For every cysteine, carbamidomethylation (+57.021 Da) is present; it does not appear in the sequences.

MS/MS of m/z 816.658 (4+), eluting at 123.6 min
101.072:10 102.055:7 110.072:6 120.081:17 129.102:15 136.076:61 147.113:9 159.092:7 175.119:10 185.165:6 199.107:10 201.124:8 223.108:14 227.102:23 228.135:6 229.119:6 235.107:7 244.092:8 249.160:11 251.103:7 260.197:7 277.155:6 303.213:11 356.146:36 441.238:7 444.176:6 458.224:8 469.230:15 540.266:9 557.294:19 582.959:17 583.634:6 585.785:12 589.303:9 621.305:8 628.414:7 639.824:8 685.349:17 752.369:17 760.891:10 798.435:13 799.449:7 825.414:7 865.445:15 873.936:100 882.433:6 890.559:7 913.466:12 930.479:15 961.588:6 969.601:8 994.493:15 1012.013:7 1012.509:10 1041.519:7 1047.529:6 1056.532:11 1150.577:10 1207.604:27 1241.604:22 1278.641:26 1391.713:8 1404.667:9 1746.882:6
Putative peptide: KDVDVQIDQEAYLPEEIAGGVEIYNGDRK [confident]
Chemical formula: C142H223N37O51; Calculated monoisotopic mass: 3262.5994 Da; Intensity explained: 83%; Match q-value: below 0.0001; Protein: V-type proton ATPase subunit E 1 (Atp6v1e1, P50518); Protein positions: 161-189; Organism: Mus musculus; Measured neutral mass: 3262.603 Da
Ions assigned: 147.113: y1+, 303.213: y2+, 159.092: y4+++, 589.303: y5+, 752.369: y6+, 865.445: y7+, 994.493: y8+, 1150.577: y10+, 1207.604: y11+, 1278.641: y12+, 639.824: y12++, 1391.713: y13+, 760.891: y14++, 825.414: y15++, 1746.882: y16+, 873.936: y16++, 582.959: y16+++, 930.479: y17++, 1012.013: y18++, 1047.529: y19++, 458.224: b4+, 557.294: b5+, 685.349: b6+, 798.435: b7+, 913.466: b8+, 1041.519: b9+, 585.785: b10++, 1241.604: b11+, 621.305: b11++, 1404.667: b12+, 129.102: y1-H2O+, 227.102: b2-NH3+, 540.266: b5-NH3+, 201.124: int ID-CO, 228.135: int VQ, 229.119: int ID, 235.107: int AY, 244.092: int DQ, 249.160: int YL-CO, 277.155: int YL, 356.146: int PEE, 469.230: int LPEE, 101.072: imm Q, 102.055: imm E, 136.076: imm Y, 1012.509: y18++ isotope

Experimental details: The sample was obtained from Mus musculus. Sample details: genotype: wild type; material: kidney; extract: integral membrane fraction (carbonate-extracted); time: adult. Cleaved with trypsin.